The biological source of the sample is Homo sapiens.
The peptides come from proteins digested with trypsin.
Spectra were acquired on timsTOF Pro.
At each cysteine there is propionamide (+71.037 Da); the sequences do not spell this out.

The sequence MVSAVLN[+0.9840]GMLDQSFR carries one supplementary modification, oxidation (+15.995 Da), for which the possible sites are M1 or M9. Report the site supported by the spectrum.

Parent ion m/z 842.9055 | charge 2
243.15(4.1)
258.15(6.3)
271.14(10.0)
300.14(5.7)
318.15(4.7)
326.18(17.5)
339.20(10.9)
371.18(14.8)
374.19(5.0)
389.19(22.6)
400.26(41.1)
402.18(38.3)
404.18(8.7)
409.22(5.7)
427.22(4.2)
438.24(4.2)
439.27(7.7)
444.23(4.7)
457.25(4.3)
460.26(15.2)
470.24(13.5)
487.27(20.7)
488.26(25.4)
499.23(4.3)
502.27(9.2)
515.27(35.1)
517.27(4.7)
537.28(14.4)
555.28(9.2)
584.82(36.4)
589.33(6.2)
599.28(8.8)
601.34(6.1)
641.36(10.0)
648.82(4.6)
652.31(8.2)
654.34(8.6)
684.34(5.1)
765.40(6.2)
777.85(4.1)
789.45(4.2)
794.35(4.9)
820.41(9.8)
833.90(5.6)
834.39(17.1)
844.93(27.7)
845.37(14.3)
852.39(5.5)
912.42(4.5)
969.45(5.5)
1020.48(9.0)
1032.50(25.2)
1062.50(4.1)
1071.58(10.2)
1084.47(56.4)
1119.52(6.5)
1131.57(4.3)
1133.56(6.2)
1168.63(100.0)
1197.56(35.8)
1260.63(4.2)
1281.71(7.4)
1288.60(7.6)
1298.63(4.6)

The site that agrees with b_5 at 488.26, y_9 at 1084.47 and y_10 at 1197.56 is M9 and not M1. Site = M9; peptide = MVSAVLN[+0.9840]GM[+15.9949]LDQSFR.

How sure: 0.99
Labelled peaks: 409.22 y_3 +SFR; 537.28 y_4 +Q; 652.31 y_5 +D; 765.40 y_6 +L; 912.42 y_7 +M[+15.9949]; 969.45 y_8 +G; 1084.47 y_9 +N[+0.9840]; 1197.56 y_10 +L; 599.28 y_10^2; 648.82 y_11^2 +V; 684.34 y_12^2 +A; 318.15 b_3 +MVS; 389.19 b_4 +A; 488.26 b_5 +V; 601.34 b_6 +L; 1020.48 y_9-64; 1133.56 y_10-64; 300.14 b_3-18; 371.18 b_4-18; 470.24 b_5-18; 460.26 a_5; 833.90 parent-18^2; 834.39 parent-17^2; 258.15 int. VSA